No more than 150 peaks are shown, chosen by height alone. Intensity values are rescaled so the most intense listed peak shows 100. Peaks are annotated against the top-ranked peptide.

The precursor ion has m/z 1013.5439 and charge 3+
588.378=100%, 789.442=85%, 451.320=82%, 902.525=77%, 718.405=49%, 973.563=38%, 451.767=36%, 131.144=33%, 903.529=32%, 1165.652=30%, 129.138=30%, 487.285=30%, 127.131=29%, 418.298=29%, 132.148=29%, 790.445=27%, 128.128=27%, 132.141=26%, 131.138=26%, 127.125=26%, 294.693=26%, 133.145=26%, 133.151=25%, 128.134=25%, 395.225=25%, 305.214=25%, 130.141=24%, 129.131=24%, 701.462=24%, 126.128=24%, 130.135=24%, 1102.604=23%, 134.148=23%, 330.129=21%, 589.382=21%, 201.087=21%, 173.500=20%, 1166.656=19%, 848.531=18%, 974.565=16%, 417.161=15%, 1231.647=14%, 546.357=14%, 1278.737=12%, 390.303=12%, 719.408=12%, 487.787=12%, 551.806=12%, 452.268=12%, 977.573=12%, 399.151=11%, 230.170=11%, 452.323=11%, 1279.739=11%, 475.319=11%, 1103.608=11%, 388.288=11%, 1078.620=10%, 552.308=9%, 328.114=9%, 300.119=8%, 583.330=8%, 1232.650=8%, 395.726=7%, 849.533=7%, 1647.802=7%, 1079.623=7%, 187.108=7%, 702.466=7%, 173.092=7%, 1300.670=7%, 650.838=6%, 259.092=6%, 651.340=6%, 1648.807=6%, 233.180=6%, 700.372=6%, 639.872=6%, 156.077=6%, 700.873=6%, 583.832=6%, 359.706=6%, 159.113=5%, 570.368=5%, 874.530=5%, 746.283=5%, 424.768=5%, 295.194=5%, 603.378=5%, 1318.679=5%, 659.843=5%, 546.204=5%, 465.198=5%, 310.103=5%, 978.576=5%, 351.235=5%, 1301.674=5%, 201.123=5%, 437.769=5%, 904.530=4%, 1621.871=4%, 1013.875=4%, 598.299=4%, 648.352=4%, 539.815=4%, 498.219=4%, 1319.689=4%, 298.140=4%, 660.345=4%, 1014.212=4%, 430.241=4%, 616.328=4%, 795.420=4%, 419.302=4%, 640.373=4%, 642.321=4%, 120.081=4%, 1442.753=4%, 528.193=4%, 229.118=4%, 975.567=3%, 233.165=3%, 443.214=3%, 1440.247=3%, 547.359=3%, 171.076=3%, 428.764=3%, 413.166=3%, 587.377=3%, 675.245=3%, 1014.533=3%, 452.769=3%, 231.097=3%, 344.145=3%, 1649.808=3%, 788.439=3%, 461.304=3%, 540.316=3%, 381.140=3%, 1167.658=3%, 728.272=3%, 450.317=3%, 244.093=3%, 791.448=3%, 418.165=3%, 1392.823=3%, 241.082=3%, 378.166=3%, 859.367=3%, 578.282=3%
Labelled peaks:
  451.320 y1 +K[+304.2071]
  588.378 y2 +H
  294.693 y2++
  701.462 y3 +I
  351.235 y3++
  848.531 y4 +F
  424.768 y4++
  977.573 y5 +E
  1078.620 y6 +T
  539.815 y6++
  1165.652 y7 +S
  583.330 y7++
  1278.737 y8 +I
  639.872 y8++
  1621.871 y11 +DDI
  418.298 b1 +[+304.2071]-L
  475.319 b2 +G
  546.357 b3 +A
  603.378 b4 +G
  718.405 b5 +D
  789.442 b6 +A
  902.525 b7 +I
  973.563 b8 +A
  1102.604 b9 +E
  1231.647 b10 +E
  1318.679 b11 +S
  1647.802 b14 +VDD
  570.368 y2-H2O
  1300.670 b11-H2O
  390.303 a1
  874.530 a7
  159.113 internal-SV-CO
  173.092 internal-AE-CO
  187.108 internal-SV
  201.087 internal-AE
  201.123 internal-IS
  229.118 internal-DI
  231.097 internal-TE
  241.082 internal-EE-H2O
  244.093 internal-AGD
  259.092 internal-EE
  330.129 internal-AEE
  344.145 internal-DDI
  378.166 internal-TEF
  417.161 internal-AEES
  443.214 internal-IAEE
  465.198 internal-STEF
  120.081 immonium F
  305.214 cleaved tag
  126.128 reporter ion
  127.125 reporter ion
  127.131 reporter ion
  128.128 reporter ion
  128.134 reporter ion
  129.131 reporter ion
  129.138 reporter ion
  130.135 reporter ion
  130.141 reporter ion
  131.138 reporter ion
  131.144 reporter ion
  132.141 reporter ion
  132.148 reporter ion
  133.145 reporter ion
  133.151 reporter ion
  134.148 reporter ion
  295.194 y2++ isotope
  418.165 internal-AEES isotope
  419.302 b1 isotope
  452.323 y1 isotope
  540.316 y6++ isotope
  547.359 b3 isotope
  583.832 y7++ isotope
  589.382 y2 isotope
  640.373 y8++ isotope
  702.466 y3 isotope
  719.408 b5 isotope
  790.445 b6 isotope
  791.448 b6 2nd isotope
  849.533 y4 isotope
  903.529 b7 isotope
  904.530 b7 2nd isotope
  974.565 b8 isotope
  975.567 b8 2nd isotope
  978.576 y5 isotope
  1079.623 y6 isotope
  1103.608 b9 isotope
  1166.656 y7 isotope
  1167.658 y7 2nd isotope
  1232.650 b10 isotope
  1279.739 y8 isotope
  1301.674 b11-H2O isotope
  1319.689 b11 isotope
  1648.807 b14 isotope
  1649.808 b14 2nd isotope
Best hit: [+304.2071]-LGAGDAIAEESVDDIISTEFIHK[+304.2071], confident
Formula: C122[13C]14H218N28[15N]4O45 | Error: -0.2 ppm | Intensity explained: 80% | Neutral mass: 3037.610 Da | Residues the ladder does not order: none

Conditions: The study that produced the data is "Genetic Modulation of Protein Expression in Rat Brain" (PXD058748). Sampled organism(s): Rattus norvegicus. Recorded for this sample: material: whole brain. The digest was prepared with trypsin. The mass spectrometer used was Orbitrap Fusion, with HCD as the fragmentation method.